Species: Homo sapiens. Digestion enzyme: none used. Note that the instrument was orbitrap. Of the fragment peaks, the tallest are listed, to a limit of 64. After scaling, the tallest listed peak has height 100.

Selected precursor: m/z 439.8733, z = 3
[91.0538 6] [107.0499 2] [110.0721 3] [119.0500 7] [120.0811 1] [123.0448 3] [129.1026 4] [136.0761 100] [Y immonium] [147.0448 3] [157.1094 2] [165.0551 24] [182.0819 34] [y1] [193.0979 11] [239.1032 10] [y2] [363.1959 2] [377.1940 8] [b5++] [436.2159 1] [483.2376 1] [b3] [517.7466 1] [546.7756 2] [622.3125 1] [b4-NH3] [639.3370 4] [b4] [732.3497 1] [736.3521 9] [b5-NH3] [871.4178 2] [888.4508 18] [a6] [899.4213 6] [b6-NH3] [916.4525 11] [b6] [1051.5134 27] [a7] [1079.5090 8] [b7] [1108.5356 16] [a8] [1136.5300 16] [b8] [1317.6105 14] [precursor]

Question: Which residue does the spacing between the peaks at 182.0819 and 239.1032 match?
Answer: Between the peaks lies a gap of 57.0213, matching glycine (G), for which the residue mass is 57.0215.

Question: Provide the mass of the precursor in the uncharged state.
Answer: First m/z − 1.00728, then × 3: 1316.598 Da.

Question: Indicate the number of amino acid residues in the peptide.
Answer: Residue count: 9.

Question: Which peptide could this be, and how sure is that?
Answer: RYYRNYYGY
Conf.: 99%